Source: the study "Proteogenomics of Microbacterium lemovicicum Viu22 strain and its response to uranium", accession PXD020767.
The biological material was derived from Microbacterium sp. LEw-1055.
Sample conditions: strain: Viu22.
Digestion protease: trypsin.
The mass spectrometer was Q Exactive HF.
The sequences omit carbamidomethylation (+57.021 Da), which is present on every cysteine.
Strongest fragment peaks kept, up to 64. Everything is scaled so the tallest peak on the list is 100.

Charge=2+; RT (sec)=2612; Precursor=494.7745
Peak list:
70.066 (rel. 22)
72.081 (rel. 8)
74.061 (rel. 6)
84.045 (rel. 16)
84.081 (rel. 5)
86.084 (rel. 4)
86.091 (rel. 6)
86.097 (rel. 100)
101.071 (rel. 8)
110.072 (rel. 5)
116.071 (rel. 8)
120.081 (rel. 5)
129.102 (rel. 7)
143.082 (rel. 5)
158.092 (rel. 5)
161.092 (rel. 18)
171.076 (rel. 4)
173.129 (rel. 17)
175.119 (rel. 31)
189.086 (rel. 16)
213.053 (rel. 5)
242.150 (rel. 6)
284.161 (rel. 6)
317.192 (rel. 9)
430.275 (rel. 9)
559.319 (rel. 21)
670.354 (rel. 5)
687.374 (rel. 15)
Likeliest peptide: TSLQELAAR
Assignment confidence: 85%
Lower-ranked matches: TSLQEIAAR (prob. 10%)
Leucine and isoleucine cannot be told apart here.
PTMs: none | Formula: C41H73N13O15 | Calculated monoisotopic mass: 987.5349 Da | Precursor mass error: -0.5 ppm | Share of listed intensity explained: 75% | Bonds covered: 6 of 8 | Observed mass: 987.534 Da | Residues the ladder does not order: T1-S2
Annotated peaks, assuming the first: imm L/I = 86.097 | y1 = 175.119 | y5 = 559.319 | a2 = 161.092 | imm E-H2O = 84.045 | b2 = 189.086 | y6 = 687.374 | y3 = 317.192 | y4 = 430.275 | imm Q = 101.071 | a1 = 74.061 | b3-H2O = 284.161 | internal-LQ = 242.150 | y6-NH3 = 670.354 | internal-AA = 143.082 | y1-NH3 = 158.092 | b2-H2O = 171.076